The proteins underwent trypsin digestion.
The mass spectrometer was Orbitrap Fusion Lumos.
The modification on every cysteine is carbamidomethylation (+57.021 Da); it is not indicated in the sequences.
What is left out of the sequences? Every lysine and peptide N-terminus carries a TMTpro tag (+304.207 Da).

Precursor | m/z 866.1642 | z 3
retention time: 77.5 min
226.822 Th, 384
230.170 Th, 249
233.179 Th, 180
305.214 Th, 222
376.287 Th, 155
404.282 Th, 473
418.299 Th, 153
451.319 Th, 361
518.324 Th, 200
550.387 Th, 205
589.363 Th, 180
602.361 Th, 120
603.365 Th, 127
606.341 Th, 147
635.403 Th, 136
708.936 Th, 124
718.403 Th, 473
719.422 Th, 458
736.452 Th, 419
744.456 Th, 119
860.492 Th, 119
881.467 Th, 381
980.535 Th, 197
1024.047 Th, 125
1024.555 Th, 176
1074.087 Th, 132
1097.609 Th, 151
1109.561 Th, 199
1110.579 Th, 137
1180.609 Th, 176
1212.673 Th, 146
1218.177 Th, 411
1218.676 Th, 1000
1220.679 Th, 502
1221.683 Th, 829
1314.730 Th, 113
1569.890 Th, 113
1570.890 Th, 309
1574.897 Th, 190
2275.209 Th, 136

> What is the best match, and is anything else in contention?
1. VNAEYVEAFTKGEVK	99%

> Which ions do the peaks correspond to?
451.319 y1, 550.387 y2, 736.452 y4, 635.403 y6(2+), 708.936 y7(2+), 744.456 y8(2+), 404.282 b1, 518.324 b2, 589.363 b3, 718.403 b4, 881.467 b5, 980.535 b6, 1180.609 b8, 1024.047 b13(2+), 719.422 y4-NH3, 376.287 a1, 860.492 precursor-NH3(3+), 305.214 tag ion, 1024.555 b13(2+) M+1

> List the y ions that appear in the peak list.
y1, y2, y4, y6, y7 and y8.

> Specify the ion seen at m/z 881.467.
The annotation at m/z 881.467 is b5, which stands for the first 5 residues (VNAEY), charge 1+.